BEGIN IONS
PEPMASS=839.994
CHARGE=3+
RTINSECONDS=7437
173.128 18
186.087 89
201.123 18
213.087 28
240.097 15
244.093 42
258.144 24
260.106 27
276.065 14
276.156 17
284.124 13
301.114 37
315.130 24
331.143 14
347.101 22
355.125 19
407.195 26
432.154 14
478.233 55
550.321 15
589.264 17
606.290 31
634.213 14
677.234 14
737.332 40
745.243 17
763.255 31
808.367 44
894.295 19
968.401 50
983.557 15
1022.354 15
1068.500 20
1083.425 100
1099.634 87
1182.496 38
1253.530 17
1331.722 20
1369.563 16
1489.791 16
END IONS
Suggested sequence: NADMSDEMQQDAVDC(+57.02)AMQAMEK (almost certain, 99%)
Modifications: carbamidomethylation on C15; Elemental formula: C96H156N28O41S5; Cleavages seen: 17 of 21; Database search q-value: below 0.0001; Protein: Dynein light chain (dynll2b, A0A8C4F522); Position in protein: 52-73; Organism: Dicentrarchus labrax; Observed mass: 2516.960 Da; Stretches of unproven order: N1-A2, S5-D6, Q10-D11, E21-K22
Identified fragments: 276.156 is y2; 407.195 is y3; 478.233 is y4; 606.290 is y5; 737.332 is y6; 808.367 is y7; 968.401 is y8; 1083.425 is y9; 1182.496 is y10; 1253.530 is y11; 186.087 is b2; 301.114 is b3; 432.154 is b4; 634.213 is b6; 763.255 is b7; 894.295 is b8; 1022.354 is b9; 258.144 is y2-H2O; 589.264 is y5-NH3; 745.243 is b7-H2O; 244.093 is int QD; 260.106 is int MQ; 276.065 is int DC(+57.02); 315.130 is int QDA; 331.143 is int AMQ; 347.101 is int DC(+57.02)A

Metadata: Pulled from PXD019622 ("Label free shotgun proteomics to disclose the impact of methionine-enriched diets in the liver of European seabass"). Derived from Dicentrarchus labrax. Liver protein extracted in urea/thiourea/CHAPS, 2-D cleanup, SP3 preparation, Trypsin/LysC digestion; nanoLC on 50 cm C18 EASY-Spray column coupled to Q Exactive, positive DDA top-10 HCD; TOP3 precursor-intensity label-free quantification. The sample: material: liver; time: 85 days of feeding. Enzyme: trypsin. Measurements were performed with Q Exactive as the instrument.